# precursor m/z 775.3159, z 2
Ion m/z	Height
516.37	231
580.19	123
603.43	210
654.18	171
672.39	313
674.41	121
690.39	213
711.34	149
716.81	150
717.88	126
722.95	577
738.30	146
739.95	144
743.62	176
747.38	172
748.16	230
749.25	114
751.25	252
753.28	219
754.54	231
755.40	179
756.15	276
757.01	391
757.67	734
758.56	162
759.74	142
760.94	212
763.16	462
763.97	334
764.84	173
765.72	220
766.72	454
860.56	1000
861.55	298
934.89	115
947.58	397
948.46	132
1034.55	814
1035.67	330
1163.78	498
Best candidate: DSALESSPDSSSHGSS
Probability: 0.99
Cleavages seen: 7 of 15
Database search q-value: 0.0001
Protein match: Zeta toxin domain-containing protein (SELMODRAFT_104629, D8RXY9)
Residues the ladder does not order: D1-S2, A3-L4, D9-S15
Fragment assignments: {"763.16": "y8", "860.56": "y9", "947.58": "y10", "1034.55": "y11", "1163.78": "y12", "674.41": "y14++", "516.37": "b5", "603.43": "b6", "690.39": "b7", "722.95": "b15++", "672.39": "b7-H2O", "766.72": "prec-H2O++", "861.55": "y9 isotope", "948.46": "y10 isotope", "1035.67": "y11 isotope"}

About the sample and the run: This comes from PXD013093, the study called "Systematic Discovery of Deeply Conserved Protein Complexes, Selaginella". Source organism: Selaginella moellendorffii. Sample details: run type: fraction series; material: green tissue; extract: native protein extract, size exclusion chromatography; fraction: SEC fraction 20. Cleavage enzyme: trypsin. These spectra were measured on Orbitrap Fusion Lumos. Fragment masses are of low resolution, good to about 0.5 m/z.